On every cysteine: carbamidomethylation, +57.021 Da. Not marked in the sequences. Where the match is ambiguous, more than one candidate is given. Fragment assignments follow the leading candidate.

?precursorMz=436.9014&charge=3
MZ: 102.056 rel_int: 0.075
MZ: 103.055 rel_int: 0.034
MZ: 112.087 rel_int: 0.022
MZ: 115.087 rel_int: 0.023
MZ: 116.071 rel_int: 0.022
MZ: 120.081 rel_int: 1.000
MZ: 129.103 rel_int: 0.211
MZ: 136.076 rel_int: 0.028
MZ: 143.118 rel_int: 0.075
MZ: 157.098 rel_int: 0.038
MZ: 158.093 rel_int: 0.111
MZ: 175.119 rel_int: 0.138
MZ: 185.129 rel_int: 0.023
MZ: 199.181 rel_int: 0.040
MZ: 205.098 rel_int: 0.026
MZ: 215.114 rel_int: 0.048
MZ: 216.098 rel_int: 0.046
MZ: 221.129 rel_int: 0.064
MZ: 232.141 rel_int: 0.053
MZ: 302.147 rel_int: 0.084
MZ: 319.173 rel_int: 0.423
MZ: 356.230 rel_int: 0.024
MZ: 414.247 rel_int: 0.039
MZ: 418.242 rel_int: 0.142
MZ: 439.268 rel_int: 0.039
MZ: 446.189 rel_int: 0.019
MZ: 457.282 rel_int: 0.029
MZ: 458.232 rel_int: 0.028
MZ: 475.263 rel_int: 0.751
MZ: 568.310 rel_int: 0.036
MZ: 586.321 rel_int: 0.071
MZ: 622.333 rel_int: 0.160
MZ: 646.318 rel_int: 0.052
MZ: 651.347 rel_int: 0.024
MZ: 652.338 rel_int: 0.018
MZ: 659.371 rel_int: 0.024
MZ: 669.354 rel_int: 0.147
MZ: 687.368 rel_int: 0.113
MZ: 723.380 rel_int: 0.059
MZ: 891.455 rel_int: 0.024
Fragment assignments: 175.12 is y1; 232.14 is y2; 319.17 is y3; 418.24 is y4; 475.26 is y5; 622.33 is y6; 723.38 is y7; 356.23 is b3; 457.28 is b4; 586.32 is b5; 687.37 is b6; 891.46 is b8; 158.09 is y1-NH3; 215.11 is y2-NH3; 302.15 is y3-NH3; 458.23 is y5-NH3; 439.27 is b4-H2O; 568.31 is b5-H2O; 669.35 is b6-H2O; 659.37 is a6; 129.10 is int(GV-CO); 157.10 is int(GV); 205.10 is int(FG); 216.10 is int(NT); 446.19 is int(NTET); 102.06 is imm. E; 112.09 is imm. R-NH3; 120.08 is imm. F
Interpretation: KLNTETFGVSGR, probability 99%
Modified residues: none; Molecular formula: C56H93N17O19; Monoisotopic mass: 1307.6834 Da; Source protein: Protein LSM14 homolog B (LSM14B, Q9BX40); Position in protein: 340-351; Taxon: Homo sapiens

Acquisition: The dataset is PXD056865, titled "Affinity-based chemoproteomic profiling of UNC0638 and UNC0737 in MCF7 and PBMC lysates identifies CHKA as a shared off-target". The material is from Homo sapiens. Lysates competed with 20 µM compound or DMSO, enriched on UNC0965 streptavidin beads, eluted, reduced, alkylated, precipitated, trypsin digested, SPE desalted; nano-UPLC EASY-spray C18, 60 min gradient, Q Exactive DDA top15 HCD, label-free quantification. Sample details: strain: MCF7; material: whole cell lysate; extract: affinity pull-down on immobilised UNC0965 (biotinylated UNC0638). Proteins were digested with trypsin. Data were collected on Q Exactive. Fragment peaks have been charge-reduced to 1+ wherever their charge could be determined.